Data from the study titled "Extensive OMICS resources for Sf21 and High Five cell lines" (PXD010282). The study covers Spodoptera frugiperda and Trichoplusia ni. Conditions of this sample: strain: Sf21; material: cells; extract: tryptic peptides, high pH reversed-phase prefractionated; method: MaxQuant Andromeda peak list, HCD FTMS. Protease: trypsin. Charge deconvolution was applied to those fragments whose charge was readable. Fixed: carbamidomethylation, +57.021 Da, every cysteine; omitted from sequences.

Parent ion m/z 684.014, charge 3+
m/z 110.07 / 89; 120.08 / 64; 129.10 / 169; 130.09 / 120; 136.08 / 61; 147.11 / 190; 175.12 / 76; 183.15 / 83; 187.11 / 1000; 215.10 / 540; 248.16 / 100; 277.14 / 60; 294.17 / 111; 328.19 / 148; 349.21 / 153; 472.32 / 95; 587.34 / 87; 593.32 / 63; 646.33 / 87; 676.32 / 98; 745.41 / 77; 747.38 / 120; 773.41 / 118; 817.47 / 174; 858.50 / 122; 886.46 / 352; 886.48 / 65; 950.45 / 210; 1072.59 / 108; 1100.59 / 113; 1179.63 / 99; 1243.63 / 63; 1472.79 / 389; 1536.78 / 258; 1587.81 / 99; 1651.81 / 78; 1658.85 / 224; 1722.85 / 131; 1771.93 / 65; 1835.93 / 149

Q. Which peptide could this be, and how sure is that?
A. DVLADHRPPVPIM(ox)EDTTK (99%)

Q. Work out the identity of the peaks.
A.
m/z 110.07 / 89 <H immonium>; 120.08 / 64 <?>; 129.10 / 169 <y1-H2O>; 130.09 / 120 <y1-NH3>; 136.08 / 61 <?>; 147.11 / 190 <y1>; 175.12 / 76 <?>; 183.15 / 83 <?>; 187.11 / 1000 <a2>; 215.10 / 540 <b2>; 248.16 / 100 <y2>; 277.14 / 60 <?>; 294.17 / 111 <int(HR)>; 328.19 / 148 <b3>; 349.21 / 153 <y3>; 472.32 / 95 <?>; 587.34 / 87 <?>; 593.32 / 63 <?>; 646.33 / 87 <?>; 676.32 / 98 <y6-CH4SO>; 745.41 / 77 <?>; 747.38 / 120 <?>; 773.41 / 118 <?>; 817.47 / 174 <?>; 858.50 / 122 <?>; 886.46 / 352 <?>; 886.48 / 65 <?>; 950.45 / 210 <y8>; 1072.59 / 108 <a10>; 1100.59 / 113 <b10>; 1179.63 / 99 <b11-H2O>; 1243.63 / 63 <y11>; 1472.79 / 389 <y13-CH4SO>; 1536.78 / 258 <y13>; 1587.81 / 99 <y14-CH4SO>; 1651.81 / 78 <y14>; 1658.85 / 224 <y15-CH4SO>; 1722.85 / 131 <y15>; 1771.93 / 65 <y16-CH4SO>; 1835.93 / 149 <y16>

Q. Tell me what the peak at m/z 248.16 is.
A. At m/z 248.16 the ion is y2, which denotes the last 2 residues (TK), charge 1+.

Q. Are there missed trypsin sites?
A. No site was missed.